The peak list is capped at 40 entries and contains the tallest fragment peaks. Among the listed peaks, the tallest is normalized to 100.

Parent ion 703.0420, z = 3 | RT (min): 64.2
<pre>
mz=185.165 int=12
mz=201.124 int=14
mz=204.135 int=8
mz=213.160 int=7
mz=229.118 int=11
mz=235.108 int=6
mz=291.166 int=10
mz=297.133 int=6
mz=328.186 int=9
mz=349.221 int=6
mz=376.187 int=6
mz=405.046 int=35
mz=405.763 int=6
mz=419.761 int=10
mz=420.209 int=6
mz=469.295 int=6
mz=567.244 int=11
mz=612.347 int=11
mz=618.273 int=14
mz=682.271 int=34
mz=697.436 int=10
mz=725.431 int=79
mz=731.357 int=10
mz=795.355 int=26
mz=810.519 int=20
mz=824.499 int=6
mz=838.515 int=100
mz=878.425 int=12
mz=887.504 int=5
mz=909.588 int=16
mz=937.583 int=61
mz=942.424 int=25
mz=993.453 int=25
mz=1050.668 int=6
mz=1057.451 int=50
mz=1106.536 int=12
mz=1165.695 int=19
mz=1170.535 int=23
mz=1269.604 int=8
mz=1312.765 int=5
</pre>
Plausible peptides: {"LRDLGGLIVIDFIDM(ox)ESGK": "99%"}
Precursor mass error: +0.5 ppm; From protein: Ribonuclease E (cafA2, Q0K8K8)
Ion assignments: 185.165 is internal IV-CO, 201.124 is internal DL-CO, 204.135 is y2, 213.160 is internal IV, 229.118 is internal DL, 291.166 is y3, 328.186 is internal VID, 376.187 is internal IDF, 419.761 is b8 2+, 420.209 is y4, 469.295 is b9 2+, 567.244 is y5, 612.347 is b6, 618.273 is y6-CH4SO, 682.271 is y6, 697.436 is a7, 725.431 is b7, 731.357 is y7-CH4SO, 795.355 is y7, 810.519 is a8, 838.515 is b8, 878.425 is y8-CH4SO, 909.588 is a9, 937.583 is b9, 942.424 is y8, 993.453 is y9-CH4SO, 1050.668 is b10, 1057.451 is y9, 1106.536 is y10-CH4SO, 1165.695 is b11, 1170.535 is y10, 1269.604 is y11, 1312.765 is b12

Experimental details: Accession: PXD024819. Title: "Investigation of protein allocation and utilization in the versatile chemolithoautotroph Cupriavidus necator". The sample is from Cupriavidus necator H16. Recorded for this sample: strain: H16 (DSM 428); genome: GCA_000009285.2; material: whole cells; setting: chemostat steady state; medium: minimal medium, ammonium limitation (fructose carbon source); dilution rate: 0.20 per hour. Proteins were cut into peptides with trypsin. Instrument: Q Exactive HF, HCD.